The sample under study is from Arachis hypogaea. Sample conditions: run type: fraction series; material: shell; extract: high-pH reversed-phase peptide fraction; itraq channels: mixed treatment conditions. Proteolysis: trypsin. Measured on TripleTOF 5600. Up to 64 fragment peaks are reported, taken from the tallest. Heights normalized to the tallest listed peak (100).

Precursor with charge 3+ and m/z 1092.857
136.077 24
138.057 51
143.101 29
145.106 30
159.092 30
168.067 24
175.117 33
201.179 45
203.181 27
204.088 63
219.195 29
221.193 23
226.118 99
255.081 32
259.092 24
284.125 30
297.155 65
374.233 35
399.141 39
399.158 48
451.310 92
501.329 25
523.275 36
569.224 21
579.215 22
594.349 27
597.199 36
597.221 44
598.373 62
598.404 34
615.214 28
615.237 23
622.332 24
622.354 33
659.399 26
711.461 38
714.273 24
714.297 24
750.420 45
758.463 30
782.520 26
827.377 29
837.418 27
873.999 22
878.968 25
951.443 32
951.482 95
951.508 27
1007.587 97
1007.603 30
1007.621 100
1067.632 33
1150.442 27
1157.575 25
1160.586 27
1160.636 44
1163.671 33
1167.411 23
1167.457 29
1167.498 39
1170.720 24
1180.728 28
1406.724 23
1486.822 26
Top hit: WNYDGSSTGQAPGEDSEVILYPQAIFK[+304.2054]
Reliability: toss-up, 60%
Alternatives: anything else, toss-up, 40%
Observed mass: 3275.549 Da
Annotated peaks: 451.31 y1; 598.37 y2; 711.46 y3; 782.52 y4; 1007.62 y6; 579.22 b4; 1167.46 b11; 1150.44 b11-17; 136.08 immonium Y; 159.09 immonium W